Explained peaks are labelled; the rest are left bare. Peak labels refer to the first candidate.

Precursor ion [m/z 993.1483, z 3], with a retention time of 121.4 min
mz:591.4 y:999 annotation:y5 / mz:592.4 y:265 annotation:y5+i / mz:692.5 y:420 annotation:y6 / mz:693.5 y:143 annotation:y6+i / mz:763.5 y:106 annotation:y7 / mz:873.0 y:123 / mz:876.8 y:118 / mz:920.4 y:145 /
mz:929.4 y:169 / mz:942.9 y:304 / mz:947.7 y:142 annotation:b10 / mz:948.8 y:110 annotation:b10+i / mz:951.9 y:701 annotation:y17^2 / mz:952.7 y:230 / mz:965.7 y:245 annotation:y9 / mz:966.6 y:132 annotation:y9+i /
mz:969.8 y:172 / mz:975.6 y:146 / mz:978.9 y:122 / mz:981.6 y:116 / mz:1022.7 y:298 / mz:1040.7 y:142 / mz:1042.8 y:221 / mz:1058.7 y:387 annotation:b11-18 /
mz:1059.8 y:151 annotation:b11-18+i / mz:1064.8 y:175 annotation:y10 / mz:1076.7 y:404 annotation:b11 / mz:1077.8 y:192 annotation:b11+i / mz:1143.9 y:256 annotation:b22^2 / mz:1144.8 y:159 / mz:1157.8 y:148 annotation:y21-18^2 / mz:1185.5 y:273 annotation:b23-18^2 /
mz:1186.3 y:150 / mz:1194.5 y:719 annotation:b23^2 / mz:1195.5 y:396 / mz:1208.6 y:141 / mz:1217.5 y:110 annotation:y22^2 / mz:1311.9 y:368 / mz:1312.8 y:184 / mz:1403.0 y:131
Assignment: TISATATTEAEPEVD(+57.02)NLLVSDATPDGFR
Estimated confidence: very low, 15%
Alternative assignments: TISATATTEAEPE(+57.02)VDNLLVSDATPDGFR, very low, 15%; TISATATTEAEPEVDNLLVSD(+57.02)ATPDGFR, very low, 5%
Observed mass: 2976.423 Da

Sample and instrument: The analysed material came from Homo sapiens. 100 µg protein extract separated on 10% SDS-PAGE; each lane cut into 22 bands, in-gel trypsin digestion; label-free LC-MS/MS on LTQ or LTQ Orbitrap Velos. The sample was digested using trypsin. These are CID spectra. Fragment masses are of low resolution, good to about 0.5 m/z.